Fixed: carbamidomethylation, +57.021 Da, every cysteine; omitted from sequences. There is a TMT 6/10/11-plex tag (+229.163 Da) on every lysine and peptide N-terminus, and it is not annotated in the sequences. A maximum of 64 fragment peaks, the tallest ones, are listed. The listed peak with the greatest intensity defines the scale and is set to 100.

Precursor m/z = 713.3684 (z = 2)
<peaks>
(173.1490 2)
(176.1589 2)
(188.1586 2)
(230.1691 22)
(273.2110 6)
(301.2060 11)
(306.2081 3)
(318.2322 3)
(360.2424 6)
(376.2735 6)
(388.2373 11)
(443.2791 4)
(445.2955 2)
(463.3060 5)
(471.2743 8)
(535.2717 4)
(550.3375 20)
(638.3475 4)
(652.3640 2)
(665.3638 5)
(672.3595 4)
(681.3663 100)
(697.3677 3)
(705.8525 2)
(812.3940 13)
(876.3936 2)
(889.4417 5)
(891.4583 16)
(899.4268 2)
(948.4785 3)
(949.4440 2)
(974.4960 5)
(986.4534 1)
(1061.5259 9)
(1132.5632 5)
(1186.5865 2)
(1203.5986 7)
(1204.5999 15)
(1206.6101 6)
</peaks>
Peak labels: {"230.17": "cleaved tag", "273.21": "a1", "301.21": "b1", "360.24": "a2", "376.27": "y1", "388.24": "b2", "445.30": "y2-18", "463.31": "y2", "471.27": "b3-64", "535.27": "b3", "550.34": "y3", "665.36": "y4", "681.37": "parent-64^2", "697.37": "b5-64", "812.39": "b6-64", "876.39": "b6", "891.46": "y6", "899.43": "b7-64", "974.50": "y7-64", "986.45": "b8-64", "1061.53": "y8-64"}
Candidate sequences:
#1 ASM[Oxidation]PEDSSK (confidence 99%)
Chemical formula: C53[13C]8H102N12[15N]2O22S; Calculated monoisotopic mass: 1424.7223 Da; Mass error: -0.0 ppm; Intensity explained: 78%; Bonds covered: 7 of 8; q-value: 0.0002; Source protein: Dynein regulatory complex subunit 2 (DRC2, A8JB22); Residues: 414-422

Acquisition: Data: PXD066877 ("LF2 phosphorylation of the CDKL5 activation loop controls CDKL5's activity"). Organism(s): Chlamydomonas reinhardtii. Conditions of this sample: method: TMT 6-plex, Q Exactive Plus. Digestion protease: trypsin. The data were collected using HCD fragmentation.